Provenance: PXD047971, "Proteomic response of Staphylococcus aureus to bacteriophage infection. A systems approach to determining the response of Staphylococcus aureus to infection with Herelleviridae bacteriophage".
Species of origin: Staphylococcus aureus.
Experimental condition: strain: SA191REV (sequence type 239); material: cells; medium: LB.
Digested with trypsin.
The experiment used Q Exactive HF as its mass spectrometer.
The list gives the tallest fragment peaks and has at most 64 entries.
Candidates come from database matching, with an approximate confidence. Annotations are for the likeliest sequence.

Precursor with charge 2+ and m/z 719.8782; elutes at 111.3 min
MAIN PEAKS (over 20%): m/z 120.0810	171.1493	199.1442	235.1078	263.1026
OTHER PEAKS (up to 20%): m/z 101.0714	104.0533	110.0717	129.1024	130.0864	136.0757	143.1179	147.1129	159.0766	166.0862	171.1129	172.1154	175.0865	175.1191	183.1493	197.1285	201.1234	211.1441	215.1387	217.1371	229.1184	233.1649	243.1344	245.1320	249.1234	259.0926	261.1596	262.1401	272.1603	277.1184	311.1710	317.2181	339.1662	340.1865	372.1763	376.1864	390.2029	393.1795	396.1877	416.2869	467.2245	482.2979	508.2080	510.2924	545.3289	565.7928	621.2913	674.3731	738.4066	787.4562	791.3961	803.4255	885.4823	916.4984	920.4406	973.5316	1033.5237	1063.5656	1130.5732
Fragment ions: y1 = 147.11 | y3 = 317.22 | y4 = 416.29 | y5 = 545.33 | y6 = 674.37 | y7 = 787.46 | y8 = 916.50 | y9 = 1063.57 | b2 = 263.10 | b3 = 376.19 | y1-H2O = 129.10 | y1-NH3 = 130.09 | a2 = 235.11 | internal GI-CO = 143.12 | internal GI = 171.11 | internal EV-CO = 201.12 | internal EI-CO = 215.14 | internal EV = 229.12 | internal FL-CO = 233.16 | internal EI = 243.13 | internal FE-CO = 249.12 | internal EE = 259.09 | internal FL = 261.16 | internal FE = 277.12 | internal EIE = 372.18 | internal LFE = 390.20 | imm F = 120.08
Possible identities:
1) DFLFEIEEVGIK, probability 99%
Mods: none
Molecular formula: C68H103N13O21
Monoisotopic mass: 1437.7391 Da
Mass error: +1.9 ppm
Intensity explained: 59%
Backbone bonds with an ion: 9 of 11
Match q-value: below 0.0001